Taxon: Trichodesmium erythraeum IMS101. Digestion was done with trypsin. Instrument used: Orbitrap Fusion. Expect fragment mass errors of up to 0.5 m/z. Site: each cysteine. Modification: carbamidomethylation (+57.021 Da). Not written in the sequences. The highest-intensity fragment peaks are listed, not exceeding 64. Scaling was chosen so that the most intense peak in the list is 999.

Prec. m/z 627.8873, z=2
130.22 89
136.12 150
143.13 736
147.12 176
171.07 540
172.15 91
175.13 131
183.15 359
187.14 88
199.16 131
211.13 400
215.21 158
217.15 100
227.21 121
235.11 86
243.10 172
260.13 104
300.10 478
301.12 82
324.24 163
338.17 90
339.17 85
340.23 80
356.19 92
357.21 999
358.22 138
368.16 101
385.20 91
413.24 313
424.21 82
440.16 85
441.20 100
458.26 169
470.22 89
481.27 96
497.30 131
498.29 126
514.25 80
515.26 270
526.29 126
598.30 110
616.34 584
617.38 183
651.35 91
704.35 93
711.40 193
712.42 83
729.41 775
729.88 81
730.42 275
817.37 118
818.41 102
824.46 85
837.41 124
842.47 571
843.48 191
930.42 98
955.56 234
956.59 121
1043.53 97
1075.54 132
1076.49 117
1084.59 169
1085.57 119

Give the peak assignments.
y1+ at 147.12 | b2+ at 300.10 | a3+ at 385.20 | b3+ at 413.24 | b4+ at 526.29 | y5+ at 616.34 | y5+ M+1 at 617.38 | y6+ at 729.41 | y7+ at 842.47 | y7+ M+1 at 843.48 | y8+ at 955.56 | y8+ M+1 at 956.59

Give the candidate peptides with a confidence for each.
LWLLLM[Oxidation]PPKK 98%

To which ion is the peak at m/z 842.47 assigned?
The peak at m/z 842.47 is the ion y7+, which here means the last 7 residues (LLMPPKK), charge 1+.

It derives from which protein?
NB-ARC (Tery_1587, Q115F8), residues 359 to 368.

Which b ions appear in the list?
b2, b3 and b4.